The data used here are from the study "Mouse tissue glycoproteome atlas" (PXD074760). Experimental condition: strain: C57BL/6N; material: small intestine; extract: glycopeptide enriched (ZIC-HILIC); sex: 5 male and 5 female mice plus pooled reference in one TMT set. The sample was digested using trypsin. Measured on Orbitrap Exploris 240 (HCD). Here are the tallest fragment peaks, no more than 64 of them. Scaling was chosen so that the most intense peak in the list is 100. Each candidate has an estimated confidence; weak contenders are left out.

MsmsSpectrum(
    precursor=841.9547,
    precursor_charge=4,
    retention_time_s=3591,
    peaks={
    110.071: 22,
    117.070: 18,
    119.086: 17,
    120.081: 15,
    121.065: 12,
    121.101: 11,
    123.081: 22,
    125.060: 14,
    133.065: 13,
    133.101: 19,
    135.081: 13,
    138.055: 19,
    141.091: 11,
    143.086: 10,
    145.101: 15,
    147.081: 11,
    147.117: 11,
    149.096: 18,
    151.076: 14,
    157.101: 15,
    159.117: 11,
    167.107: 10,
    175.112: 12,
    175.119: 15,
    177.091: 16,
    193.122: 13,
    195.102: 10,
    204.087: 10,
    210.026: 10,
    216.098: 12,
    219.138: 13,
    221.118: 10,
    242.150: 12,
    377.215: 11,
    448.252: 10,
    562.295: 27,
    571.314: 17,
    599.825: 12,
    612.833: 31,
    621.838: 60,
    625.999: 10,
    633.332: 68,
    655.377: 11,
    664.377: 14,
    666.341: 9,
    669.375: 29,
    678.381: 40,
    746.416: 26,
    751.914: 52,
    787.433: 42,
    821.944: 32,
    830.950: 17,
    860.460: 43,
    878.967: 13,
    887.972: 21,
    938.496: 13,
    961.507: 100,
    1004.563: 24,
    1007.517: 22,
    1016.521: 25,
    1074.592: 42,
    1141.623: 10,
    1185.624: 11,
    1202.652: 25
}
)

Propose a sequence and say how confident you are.
LDK[TMT6plex]FAAEHTIFASNTSSLQITNIANATTR
Certainty: 0.99

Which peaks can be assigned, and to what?
110.071 = H immonium | 120.081 = F immonium | 175.119 = y1 | 216.098 = int(NT) | 242.150 = int(LQ) | 377.215 = y3 | 448.252 = y4 | 562.295 = y5 | 571.314 = b8 2+ | 612.833 = b9-H2O 2+ | 621.838 = b9 2+ | 625.999 = b15 3+ | 633.332 = y6 | 669.375 = b10-H2O 2+ | 678.381 = b10 2+ | 746.416 = y7 | 751.914 = b11 2+ | 787.433 = b12 2+ | 821.944 = b13-H2O 2+ | 830.950 = b13 2+ | 860.460 = y8 | 878.967 = b14-H2O 2+ | 887.972 = b14 2+ | 938.496 = b15 2+ | 961.507 = y9 | 1004.563 = b7 | 1016.521 = b17-H2O 2+ | 1074.592 = y10 | 1141.623 = b8 | 1185.624 = y11-NH3 | 1202.652 = y11